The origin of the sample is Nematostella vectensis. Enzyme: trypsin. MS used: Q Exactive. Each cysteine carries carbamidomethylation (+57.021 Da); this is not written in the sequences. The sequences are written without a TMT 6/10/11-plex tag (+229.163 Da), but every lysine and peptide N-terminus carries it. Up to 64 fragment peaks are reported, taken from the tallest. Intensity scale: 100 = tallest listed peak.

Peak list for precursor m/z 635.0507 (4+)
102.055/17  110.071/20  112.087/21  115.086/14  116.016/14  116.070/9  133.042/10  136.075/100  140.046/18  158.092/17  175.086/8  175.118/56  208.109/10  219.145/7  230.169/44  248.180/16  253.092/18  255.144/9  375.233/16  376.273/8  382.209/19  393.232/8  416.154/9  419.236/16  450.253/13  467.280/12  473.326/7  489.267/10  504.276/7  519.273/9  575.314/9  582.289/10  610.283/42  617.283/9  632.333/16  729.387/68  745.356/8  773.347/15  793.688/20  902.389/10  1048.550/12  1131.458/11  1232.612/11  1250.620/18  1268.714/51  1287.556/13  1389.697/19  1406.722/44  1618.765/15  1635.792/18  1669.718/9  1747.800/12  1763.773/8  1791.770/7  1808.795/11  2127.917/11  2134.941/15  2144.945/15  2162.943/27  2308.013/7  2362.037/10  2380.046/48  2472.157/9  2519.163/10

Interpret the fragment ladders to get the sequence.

In neutral form, the 4+ precursor at m/z 635.0507 has a mass of 2536.174 Da.

For the y series, read from the C-terminus and start from water plus a proton (19.018):
y1 175.118: +156.100 = R
y3 375.233: +200.115 = a gap consistent with L/I + S, or T + V
y4 504.276: +129.043 = E
y5 575.314: +71.038 = A
y6 632.333: +57.019 = G
y7 729.387: +97.054 = P
y9 1048.550: +319.163 = a gap consistent with R + Y
y 1250.620: +202.070 = a gap consistent with A + M, or D + S
y 1406.722: +156.102 = R
y 1635.792: +229.070 = a gap consistent with D + N
y 2144.945: +509.153 = residues not identified by this step
Final y -> MH+: 392.24 = Y with the terminal +229.16

b-ion series, N-terminus onward, starting at 1.007 (a proton):
b1 393.232: +392.225 = Y with the terminal +229.16
b2 450.253: +57.021 = G
b3 610.283: +160.030 = C(+57.02)
b4 773.347: +163.064 = Y
b5 902.389: +129.042 = E
b7 1131.458: +229.069 = a gap consistent with D + N
b8 1287.556: +156.098 = R
b 1808.795: +521.239 = residues not identified by this step
b 2162.943: +354.148 = residues not identified by this step
From the last b ion to the whole peptide (MH+ - H2O): 356.23 = residues not identified by this step

Partial sequence: YGCYE[gap 229.069]R[gap 202.070][gap 319.163]PGAE[gap 200.115]R.

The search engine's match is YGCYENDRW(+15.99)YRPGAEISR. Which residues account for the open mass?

The gap of 229.069 is ND, calculated 229.070.
The gap of 202.070 is W(+15.99), calculated 202.074.
The gap of 319.163 is YR, calculated 319.164.
The gap of 200.115 is IS, calculated 200.116.
The whole peptide comes to 2536.176 Da, against 2536.174 measured.

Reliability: strong, 90%
Annotation: Imm-E at 102.055, Imm-R-NH3 at 112.087, Imm-C(cam) at 133.042, Imm-Y at 136.075, y1-NH3 at 158.092, y1 at 175.118, tag ion at 230.169, y3 at 375.233, b1 at 393.232, b2 at 450.253, y4 at 504.276, y5 at 575.314, a3 at 582.289, b3 at 610.283, y6 at 632.333, y7 at 729.387, a4 at 745.356, b4 at 773.347, b5 at 902.389, y9 at 1048.550, b7 at 1131.458, y10-H2O at 1232.612, y10 at 1250.620, b8 at 1287.556, y11-NH3 at 1389.697, y11 at 1406.722, y13-NH3 at 1618.765, y13 at 1635.792, y14-NH3 at 1747.800, b11-NH3 at 1791.770, b11 at 1808.795, y17-NH3 at 2127.917, a15 at 2134.941, y17 at 2144.945, b15 at 2162.943